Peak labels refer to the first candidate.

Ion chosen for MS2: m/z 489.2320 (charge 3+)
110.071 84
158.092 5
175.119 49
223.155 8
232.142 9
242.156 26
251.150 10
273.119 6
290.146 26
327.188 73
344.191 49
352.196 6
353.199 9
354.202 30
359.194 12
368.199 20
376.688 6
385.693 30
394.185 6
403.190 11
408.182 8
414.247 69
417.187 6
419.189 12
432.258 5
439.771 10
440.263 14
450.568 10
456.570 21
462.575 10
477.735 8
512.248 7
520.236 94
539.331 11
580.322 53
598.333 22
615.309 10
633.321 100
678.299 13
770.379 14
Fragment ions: y1 +R (175.119) | y2 +D (290.146) | y3 +E (419.189) | y4 +T (520.236) | y5 +L (633.321) | y6 +H (770.379) | y6^2 (385.693) | y8^2 +PS (477.735) | b1 +(itraq4)-S (232.142) | b6^2 (417.187) | y1-NH3 (158.092) | y2-NH3 (273.119) | y5-H2O (615.309) | y6-H2O^2 (376.688) | y9-H3PO4^2 (512.248) | b3-H3PO4 (414.247) | b5-H3PO4 (598.333) | b5-H2O (678.299) | b6-H3PO4^2 (368.199) | b6-H2O^2 (408.182) | p-H3PO4^3 (456.570) | int(HL-CO) (223.155) | int(HL) (251.150) | int(HLT) (352.196) | H immonium (110.071)
Candidate sequences:
  (itraq4)-SLS(ph)PSHLTEDR	high, 98%
Monoisotopic mass: 1464.6732 Da
Precursor error: +0.7 ppm
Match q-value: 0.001
Measured neutral mass: 1464.674 Da
Order not fixed by the main ion series: L2-S3, P4-S5

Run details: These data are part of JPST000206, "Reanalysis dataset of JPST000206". Organism(s): Homo sapiens. Recorded for this sample: strain: HCT116; material: cells; extract: IMAC phosphopeptide enrichment; itraq mix: metastatic clone (116, 117) and non-metastatic parent clone (114, 115). Peptides were produced with trypsin as the protease. Tandem mass spectra were obtained on LTQ Orbitrap Velos.